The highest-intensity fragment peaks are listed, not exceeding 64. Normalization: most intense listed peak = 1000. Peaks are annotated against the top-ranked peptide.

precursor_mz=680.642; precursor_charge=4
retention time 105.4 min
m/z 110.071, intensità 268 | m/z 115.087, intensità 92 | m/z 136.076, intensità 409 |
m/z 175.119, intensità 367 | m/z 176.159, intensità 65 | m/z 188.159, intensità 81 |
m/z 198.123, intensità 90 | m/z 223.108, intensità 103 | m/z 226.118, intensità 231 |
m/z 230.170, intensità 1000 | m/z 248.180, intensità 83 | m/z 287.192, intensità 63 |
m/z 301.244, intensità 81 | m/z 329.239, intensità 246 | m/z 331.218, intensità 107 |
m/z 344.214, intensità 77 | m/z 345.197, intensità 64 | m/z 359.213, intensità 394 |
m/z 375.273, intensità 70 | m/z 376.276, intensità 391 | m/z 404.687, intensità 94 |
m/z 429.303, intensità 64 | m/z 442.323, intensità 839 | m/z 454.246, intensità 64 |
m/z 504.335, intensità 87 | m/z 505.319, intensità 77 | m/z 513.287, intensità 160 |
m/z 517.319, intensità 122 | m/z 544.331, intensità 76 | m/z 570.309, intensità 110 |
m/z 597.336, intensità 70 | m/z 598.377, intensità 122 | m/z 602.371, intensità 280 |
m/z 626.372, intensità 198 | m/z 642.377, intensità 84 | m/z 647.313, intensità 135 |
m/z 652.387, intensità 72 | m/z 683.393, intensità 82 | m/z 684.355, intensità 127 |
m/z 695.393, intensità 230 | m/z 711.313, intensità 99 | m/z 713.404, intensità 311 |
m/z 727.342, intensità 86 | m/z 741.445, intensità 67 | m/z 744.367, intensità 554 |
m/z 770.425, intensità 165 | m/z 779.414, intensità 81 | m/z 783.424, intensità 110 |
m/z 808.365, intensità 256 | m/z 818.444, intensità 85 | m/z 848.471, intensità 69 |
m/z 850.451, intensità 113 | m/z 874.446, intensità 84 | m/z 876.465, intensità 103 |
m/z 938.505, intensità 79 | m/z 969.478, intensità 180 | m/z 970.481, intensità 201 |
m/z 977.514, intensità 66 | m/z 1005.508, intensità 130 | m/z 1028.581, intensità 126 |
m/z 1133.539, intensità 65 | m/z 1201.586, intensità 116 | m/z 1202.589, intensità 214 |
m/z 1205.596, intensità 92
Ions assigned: 376.28 y1 +K[+229.1629]; 505.32 y2 +E; 602.37 y3 +P; 818.44 y5 +SE; 1028.58 y7 +PI; 329.24 b1 +[+229.1629]-V; 442.32 b2 +I; 713.40 y4-H2O; 301.24 a1; 544.33 int(DAK[+229.1629]); 230.17 intact tag
Interpretation: [+229.1629]-VIPPPGQTEDAK[+229.1629]PISEPEK[+229.1629]
Assignment confidence: probable, 90%
Share of listed intensity explained: 32%
Bond coverage: 7 of 18
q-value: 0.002
Measured neutral mass: 2718.539 Da
Residues whose order the peaks leave open: P3-K12, P13-I14, S15-E16
Another precursor seems to contribute: [+229.1629]-EPGLSYEPQPPYM[+15.9949]ER, 3+, precursor 680.00. Ions: 175.12 y1; 513.29 b3; 626.37 b4; 711.31 y5; 808.37 y6; 876.47 b6; 1005.51 b7

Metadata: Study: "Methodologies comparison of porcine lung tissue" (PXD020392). Derived from Sus scrofa domesticus. Experimental condition: material: lung tissue; tmt mix: control and hydrogen sulfide inhalation lung samples; fraction: fraction 4. Digestion of the proteins employed trypsin. Acquisition: HCD on Orbitrap Fusion Lumos.